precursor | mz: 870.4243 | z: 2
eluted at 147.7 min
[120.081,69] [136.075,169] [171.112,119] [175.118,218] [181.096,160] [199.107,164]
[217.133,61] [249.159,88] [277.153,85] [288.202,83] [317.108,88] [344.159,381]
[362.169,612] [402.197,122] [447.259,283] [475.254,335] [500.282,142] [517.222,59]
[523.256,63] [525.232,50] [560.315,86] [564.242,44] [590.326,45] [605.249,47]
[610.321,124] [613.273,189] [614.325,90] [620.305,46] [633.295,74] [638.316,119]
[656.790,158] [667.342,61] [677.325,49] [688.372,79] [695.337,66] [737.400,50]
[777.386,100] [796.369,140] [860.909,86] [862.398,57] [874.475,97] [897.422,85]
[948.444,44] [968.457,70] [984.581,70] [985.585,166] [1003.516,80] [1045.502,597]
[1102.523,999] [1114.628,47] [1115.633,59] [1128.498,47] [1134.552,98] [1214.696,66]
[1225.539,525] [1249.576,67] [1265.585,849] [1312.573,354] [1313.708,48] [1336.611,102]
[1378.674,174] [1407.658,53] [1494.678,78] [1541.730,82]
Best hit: PTYIYGPGNYNPVER
Probability: 99%
PTMs: none
Calculated mass: 1738.8315 Da
Precursor mass error: +1.5 ppm
Backbone bonds with an ion: 10 of 14
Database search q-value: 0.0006
Ion assignments: 175.118 y1+, 500.282 y4+, 614.325 y5+, 777.386 y6+, 948.444 y8+, 1045.502 y9+, 523.256 y9++, 1102.523 y10+, 1265.585 y11+, 633.295 y11++, 1378.674 y12+, 1541.730 y13+, 199.107 b2+, 362.169 b3+, 475.254 b4+, 638.316 b5+, 695.337 b6+, 181.096 b2-H2O+, 344.159 b3-H2O+, 620.305 b5-H2O+, 677.325 b6-H2O+, 171.112 a2+, 447.259 a4+, 610.321 a5+, 667.342 a6+, 249.159 int YI-CO, 277.153 int YI, 136.075 immonium Y

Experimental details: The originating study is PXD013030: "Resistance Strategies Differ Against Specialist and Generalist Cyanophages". Experimental condition: organism: Synechococcus; treatment: cyanophage infection. Digestion: trypsin. Setup: Q Exactive, HCD.